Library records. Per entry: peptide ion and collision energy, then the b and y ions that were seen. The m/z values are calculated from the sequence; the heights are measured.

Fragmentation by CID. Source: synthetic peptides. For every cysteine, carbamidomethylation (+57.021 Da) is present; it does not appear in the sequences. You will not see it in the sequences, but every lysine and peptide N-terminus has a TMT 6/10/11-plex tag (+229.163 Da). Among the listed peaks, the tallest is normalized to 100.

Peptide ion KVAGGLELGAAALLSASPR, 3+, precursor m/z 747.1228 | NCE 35
272.172 = 5 "y2"; 294.218 = 2 "b1++"; 343.752 = 4 "b2++"; 359.204 = 10 "y3"; 379.270 = 5 "b3++"
407.781 = 3 "b4++"; 430.241 = 8 "y4"; 436.292 = 10 "b5++"; 478.780 = 12 "y10++"; 492.834 = 16 "b6++"
517.273 = 29 "y5"; 557.355 = 100 "b7++"; 587.428 = 2 "b1"; 613.897 = 71 "b8++"; 630.357 = 28 "y6"
642.408 = 51 "b9++"; 677.927 = 63 "b10++"; 686.497 = 2 "b2"; 713.407 = 65 "y15++"; 743.441 = 3 "y7"
748.964 = 7 "b12++"; 757.534 = 2 "b3"; 805.506 = 43 "b13++"; 814.555 = 31 "b4"; 862.048 = 16 "b14++"
871.577 = 2 "b5"; 885.515 = 23 "y9"; 905.564 = 19 "b15++"; 941.082 = 6 "b16++"; 956.552 = 14 "y10"
984.661 = 22 "b6"; 1013.574 = 40 "y11"; 1033.125 = 2 "b18++"; 1113.703 = 6 "b7"; 1126.658 = 13 "y12"
1226.787 = 2 "b8"; 1255.700 = 4 "y13"; 1425.883 = 1 "b11"; 1482.828 = 2 "y16"; 1553.865 = 1 "y17"

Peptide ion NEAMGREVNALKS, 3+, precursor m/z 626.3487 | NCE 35
344.213 = 7 "b1"; 430.774 = 2 "y6++"; 444.732 = 20 "b6++"; 463.308 = 18 "y2"; 473.256 = 18 "b2"
495.295 = 7 "y7++"; 509.253 = 8 "b7++"; 544.293 = 15 "b3"; 558.787 = 5 "b8++"; 573.346 = 4 "y8++"
576.392 = 23 "y3"; 601.856 = 9 "y9++"; 615.809 = 6 "b9++"; 647.429 = 13 "y4"; 651.327 = 9 "b10++"
667.377 = 7 "y10++"; 675.333 = 17 "b4"; 702.895 = 48 "y11++"; 707.869 = 11 "b11++"; 732.355 = 6 "b5"
761.472 = 17 "y5"; 767.416 = 16 "y12++"; 860.540 = 100 "y6"; 989.583 = 8 "y7"; 1301.647 = 1 "b10"
1414.731 = 3 "b11"

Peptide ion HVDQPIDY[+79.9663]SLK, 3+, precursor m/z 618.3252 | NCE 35
245.184 = 2 "y2++"; 291.166 = 2 "b3++"; 355.195 = 12 "b4++"; 367.229 = 2 "b1"; 376.276 = 100 "y1"
403.722 = 27 "b5++"; 460.264 = 22 "b6++"; 466.298 = 4 "b2"; 467.728 = 23 "y5++"; 489.360 = 34 "y2"
517.777 = 55 "b7++"; 524.270 = 3 "y6++"; 572.796 = 63 "y7++"; 576.392 = 28 "y3"; 581.324 = 15 "b3"
636.826 = 7 "y8++"; 639.292 = 23 "b8++"; 682.808 = 41 "b9++"; 694.339 = 3 "y9++"; 709.383 = 60 "b4"
739.350 = 8 "b10++"; 819.422 = 19 "y4"; 919.520 = 20 "b6"; 934.448 = 36 "y5"; 1034.547 = 1 "b7"
1047.532 = 2 "y6"; 1144.585 = 1 "y7"

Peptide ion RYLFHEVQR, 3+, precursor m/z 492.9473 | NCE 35
175.119 = 31 "y1"; 193.639 = 5 "b1++"; 266.148 = 1 "y4++"; 275.171 = 3 "b2++"; 303.178 = 6 "y2"
331.713 = 8 "b3++"; 334.677 = 35 "y5++"; 386.271 = 6 "b1"; 402.246 = 42 "y3"; 405.247 = 20 "b4++"
408.212 = 9 "y6++"; 464.754 = 26 "y7++"; 473.777 = 57 "b5++"; 531.289 = 51 "y4"; 538.298 = 100 "b6++"
546.285 = 4 "y8++"; 549.335 = 3 "b2"; 587.832 = 64 "b7++"; 651.861 = 83 "b8++"; 662.419 = 41 "b3"
668.347 = 23 "y5"; 809.487 = 11 "b4"; 815.416 = 5 "y6"; 928.500 = 2 "y7"; 946.546 = 1 "b5"
1091.563 = 1 "y8"

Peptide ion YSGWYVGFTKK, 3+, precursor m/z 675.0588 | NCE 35
367.270 = 8 "y2++"; 376.276 = 34 "y1"; 393.234 = 20 "b1"; 417.794 = 12 "y3++"; 480.266 = 15 "b2"
491.328 = 24 "y4++"; 519.839 = 45 "y5++"; 537.287 = 10 "b3"; 569.373 = 35 "y6++"; 650.905 = 35 "y7++"
723.366 = 28 "b4"; 733.534 = 14 "y2"; 743.945 = 15 "y8++"; 772.456 = 28 "y9++"; 815.971 = 100 "y10++"
824.450 = 50 "b10++"; 834.581 = 20 "y3"; 886.430 = 42 "b5"; 981.650 = 8 "y4"; 985.498 = 22 "b6"
1038.671 = 28 "y5"; 1042.520 = 16 "b7"; 1137.740 = 11 "y6"; 1189.588 = 7 "b8"; 1290.636 = 3 "b9"
1300.803 = 4 "y7"

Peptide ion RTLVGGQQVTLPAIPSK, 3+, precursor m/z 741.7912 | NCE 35
280.684 = 2 "y3++"; 337.226 = 1 "y4++"; 376.276 = 7 "y1"; 421.271 = 6 "y6++"; 463.308 = 3 "y2"
477.813 = 1 "y7++"; 535.319 = 5 "b8++"; 560.361 = 74 "y3"; 584.854 = 12 "b9++"; 600.403 = 3 "b3"
635.377 = 33 "b10++"; 673.445 = 9 "y4"; 691.919 = 100 "b11++"; 699.471 = 3 "b4"; 705.930 = 15 "y11++"
762.951 = 2 "y13++"; 775.964 = 15 "b13++"; 832.506 = 46 "b14++"; 841.534 = 56 "y6"; 954.619 = 5 "y7"
1055.666 = 4 "y8"; 1168.700 = 1 "b9"; 1269.748 = 2 "b10"; 1382.832 = 8 "b11"

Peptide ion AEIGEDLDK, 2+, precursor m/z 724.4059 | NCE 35
301.207 = 11 "b1"; 376.276 = 98 "y1"; 430.250 = 43 "b2"; 491.303 = 8 "y2"; 543.334 = 25 "b3"
600.355 = 11 "b4"; 604.387 = 67 "y3"; 719.414 = 5 "y4"; 729.398 = 5 "b5"; 844.425 = 75 "b6"
848.456 = 6 "y5"; 905.478 = 32 "y6"; 957.509 = 8 "b7"; 1018.562 = 29 "y7"; 1072.536 = 100 "b8"
1147.604 = 15 "y8"

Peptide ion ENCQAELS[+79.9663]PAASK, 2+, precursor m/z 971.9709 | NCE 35
359.213 = 3 "b1"; 376.276 = 13 "y1"; 463.308 = 14 "y2"; 473.256 = 6 "b2"; 534.345 = 9 "y3"
605.382 = 4 "y4"; 633.286 = 4 "b3"; 702.435 = 100 "y5"; 735.847 = 1 "y11++"; 761.345 = 8 "b4"
832.382 = 8 "b5"; 869.433 = 9 "y6"; 961.425 = 10 "b6"; 982.517 = 2 "y7"; 1074.509 = 14 "b7"
1182.597 = 3 "y9"; 1241.507 = 2 "b8"; 1409.597 = 3 "b10"; 1470.686 = 3 "y11"; 1480.634 = 5 "b11"
1567.666 = 1 "b12"; 1584.729 = 1 "y12"

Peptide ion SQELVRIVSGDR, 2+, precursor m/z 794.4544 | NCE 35
347.167 = 1 "y3"; 434.199 = 3 "y4"; 445.261 = 2 "b2"; 471.782 = 1 "b6++"; 507.806 = 1 "y9++"
528.324 = 1 "b7++"; 533.268 = 2 "y5"; 572.328 = 1 "y10++"; 574.303 = 9 "b3"; 577.858 = 1 "b8++"
636.357 = 2 "y11++"; 646.352 = 5 "y6"; 649.885 = 2 "b10++"; 687.387 = 5 "b4"; 707.399 = 100 "b11++"
901.521 = 1 "y8"; 942.557 = 3 "b6"; 1014.605 = 2 "y9"; 1055.641 = 2 "b7"; 1143.648 = 1 "y10"
1154.709 = 3 "b8"; 1241.741 = 1 "b9"; 1298.763 = 1 "b10"; 1413.790 = 74 "b11"